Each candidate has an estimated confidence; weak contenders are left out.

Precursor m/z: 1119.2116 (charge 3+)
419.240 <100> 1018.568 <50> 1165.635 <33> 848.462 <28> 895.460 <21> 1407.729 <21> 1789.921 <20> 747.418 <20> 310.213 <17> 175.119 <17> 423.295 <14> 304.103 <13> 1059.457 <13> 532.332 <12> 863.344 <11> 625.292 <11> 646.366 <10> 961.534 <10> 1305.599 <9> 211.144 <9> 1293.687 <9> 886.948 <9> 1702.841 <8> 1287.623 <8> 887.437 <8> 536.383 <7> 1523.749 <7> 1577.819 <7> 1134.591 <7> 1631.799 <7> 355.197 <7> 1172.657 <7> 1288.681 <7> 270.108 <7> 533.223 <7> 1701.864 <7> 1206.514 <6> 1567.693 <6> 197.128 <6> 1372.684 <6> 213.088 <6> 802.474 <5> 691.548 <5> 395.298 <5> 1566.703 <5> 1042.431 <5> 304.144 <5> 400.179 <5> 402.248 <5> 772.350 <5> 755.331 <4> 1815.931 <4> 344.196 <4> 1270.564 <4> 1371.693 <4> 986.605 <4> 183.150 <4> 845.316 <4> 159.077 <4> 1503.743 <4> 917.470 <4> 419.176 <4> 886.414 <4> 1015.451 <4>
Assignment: ASTSADTNDPVFVGGFPDGLNQFGLTTNIPFR
Probability: 0.99
Error: -0.8 ppm
Backbone bonds with an ion: 19 of 31
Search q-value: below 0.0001
Source protein: Laminin subunit alpha-2 (LAMA2, F1MMT2)
Matched peaks: 159.08 b2 | 175.12 y1 | 183.15 IP-28 internal | 197.13 PV internal | 211.14 IP internal | 213.09 DP internal | 270.11 PDG internal | 344.20 PVF internal | 400.18 b5-18 | 419.24 y3 | 532.33 y4 | 533.22 b6 | 625.29 PDGLNQ internal | 646.37 y5 | 747.42 y6 | 845.32 b9-18 | 848.46 y7 | 863.34 b9 | 886.95 y16-17^2 | 895.46 y16^2 | 961.53 y8 | 1018.57 y9 | 1042.43 b11-17 | 1059.46 b11 | 1165.64 y10 | 1206.51 b12 | 1293.69 y11 | 1305.60 b13 | 1407.73 y12 | 1566.70 b16 | 1577.82 y14 | 1789.92 y16

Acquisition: The sample comes from Bos taurus. Frozen pituitary tissue was bead-homogenised and the protein extracted, then digested with the PreOmics iST kit. Label-free LC-MS/MS used an M-Class UPLC coupled to a Q Exactive HF-X in random order. Proteins were quantified with MaxQuant. Conditions of this sample: material: anterior pituitary; treatment: high plane of nutrition; time: 21 weeks of age. The sample was digested using trypsin. Fragmentation technique: HCD.